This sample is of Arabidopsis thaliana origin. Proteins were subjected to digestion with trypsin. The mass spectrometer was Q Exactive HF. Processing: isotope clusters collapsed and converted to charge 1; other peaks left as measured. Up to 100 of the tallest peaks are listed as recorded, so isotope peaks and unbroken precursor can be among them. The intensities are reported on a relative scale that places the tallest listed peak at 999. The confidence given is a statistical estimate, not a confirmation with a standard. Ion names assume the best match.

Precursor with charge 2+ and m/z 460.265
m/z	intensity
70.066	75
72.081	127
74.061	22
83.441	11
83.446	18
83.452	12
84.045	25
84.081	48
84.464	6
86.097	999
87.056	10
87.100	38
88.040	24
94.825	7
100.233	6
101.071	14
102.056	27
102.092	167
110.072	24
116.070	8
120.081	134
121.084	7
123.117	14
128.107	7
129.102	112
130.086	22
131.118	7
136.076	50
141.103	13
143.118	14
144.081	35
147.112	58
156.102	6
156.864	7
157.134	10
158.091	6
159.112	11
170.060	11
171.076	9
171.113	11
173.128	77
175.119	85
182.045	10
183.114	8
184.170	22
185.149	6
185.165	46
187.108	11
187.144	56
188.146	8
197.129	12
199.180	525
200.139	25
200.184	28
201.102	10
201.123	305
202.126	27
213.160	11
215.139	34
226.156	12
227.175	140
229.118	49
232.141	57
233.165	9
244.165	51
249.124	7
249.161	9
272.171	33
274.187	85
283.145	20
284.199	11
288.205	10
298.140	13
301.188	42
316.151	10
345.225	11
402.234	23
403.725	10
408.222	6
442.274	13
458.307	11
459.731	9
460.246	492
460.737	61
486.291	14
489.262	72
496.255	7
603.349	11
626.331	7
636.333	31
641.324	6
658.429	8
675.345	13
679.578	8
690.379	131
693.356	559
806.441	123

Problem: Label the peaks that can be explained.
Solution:
147.112,y1 +K
244.165,y2 +P
301.188,y3 +G
402.234,y4 +T
489.262,y5 +S
636.333,y6 +F
693.356,y7 +G
806.441,y8 +L
403.725,y8++
227.175,b2 +LL
284.199,b3 +G
129.102,y1-H2O
130.086,y1-NH3
226.156,y2-H2O
675.345,y7-H2O
199.180,a2
143.118,int(LG-CO)
171.113,int(LG)
70.066,immonium P
74.061,immonium T
84.081,immonium K-NH3
86.097,immonium L/I
120.081,immonium F
87.100,immonium L/I isotope
121.084,immonium F isotope
200.184,a2 isotope

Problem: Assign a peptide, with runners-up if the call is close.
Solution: LLGFSTGPK
Confidence: almost certain